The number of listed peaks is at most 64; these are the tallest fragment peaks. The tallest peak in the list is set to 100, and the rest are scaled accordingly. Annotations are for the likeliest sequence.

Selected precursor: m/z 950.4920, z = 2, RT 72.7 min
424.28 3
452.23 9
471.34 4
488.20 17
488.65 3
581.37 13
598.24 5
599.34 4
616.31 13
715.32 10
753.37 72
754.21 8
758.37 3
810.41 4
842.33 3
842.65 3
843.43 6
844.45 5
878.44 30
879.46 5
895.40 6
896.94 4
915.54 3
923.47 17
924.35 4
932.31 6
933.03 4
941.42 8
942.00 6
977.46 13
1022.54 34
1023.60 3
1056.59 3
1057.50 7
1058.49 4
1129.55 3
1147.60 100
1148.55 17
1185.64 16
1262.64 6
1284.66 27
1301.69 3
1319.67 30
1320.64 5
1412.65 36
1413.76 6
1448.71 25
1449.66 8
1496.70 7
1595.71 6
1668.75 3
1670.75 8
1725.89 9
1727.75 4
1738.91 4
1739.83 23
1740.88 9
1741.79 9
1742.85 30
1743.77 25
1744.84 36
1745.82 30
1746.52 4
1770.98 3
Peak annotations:
488.20  y4
616.31  y5 +Q
715.32  y6 +V
878.44  y7 +Y
977.46  y8 +V
1147.60  y10 +GL
1262.64  y11 +D
1319.67  y12 +G
1448.71  y13 +E
452.23  b1 +[TMTpro]-F
581.37  b2 +E
753.37  b4 +GD
810.41  b5 +G
923.47  b6 +L
1022.54  b7 +V
1185.64  b8 +Y
1284.66  b9 +V
1412.65  b10 +Q
1725.89  b13 +PSE
471.34  y4-17
598.24  y5-18
1129.55  y10-18
1301.69  y12-18
424.28  a1
895.40  a6
941.42  precursor-18^2
754.21  b4 isotope
879.46  y7 isotope
924.35  b6 isotope
1023.60  b7 isotope
1148.55  y10 isotope
1320.64  y12 isotope
1413.76  b10 isotope
1449.66  y13 isotope
Shortlist: {"[TMTpro]-FEGDGLVYVQPSER": "secure"}
Mods: a TMTpro tag on the N-terminus; Formula: C79[13C]7H131N19[15N]2O27; Monoisotopic mass: 1898.9699 Da; Precursor mass error: -0.2 ppm; Share of listed intensity explained: 68%; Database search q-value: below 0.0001; Precursor neutral mass: 1898.969 Da

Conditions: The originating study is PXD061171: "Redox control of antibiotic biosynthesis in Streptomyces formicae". Biological source: Streptomyces formicae. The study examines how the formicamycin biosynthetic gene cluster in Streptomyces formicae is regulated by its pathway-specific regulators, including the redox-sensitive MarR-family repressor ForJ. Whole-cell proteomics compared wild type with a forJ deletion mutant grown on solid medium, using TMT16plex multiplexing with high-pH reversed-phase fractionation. Conditions of this sample: material: whole-cell biomass; medium: SFM agar; time: 5 days growth. Peptides were produced with trypsin as the protease. Tandem mass spectra were obtained on Orbitrap Eclipse by means of CID fragmentation. Fragment m/z values are accurate only to about 0.5.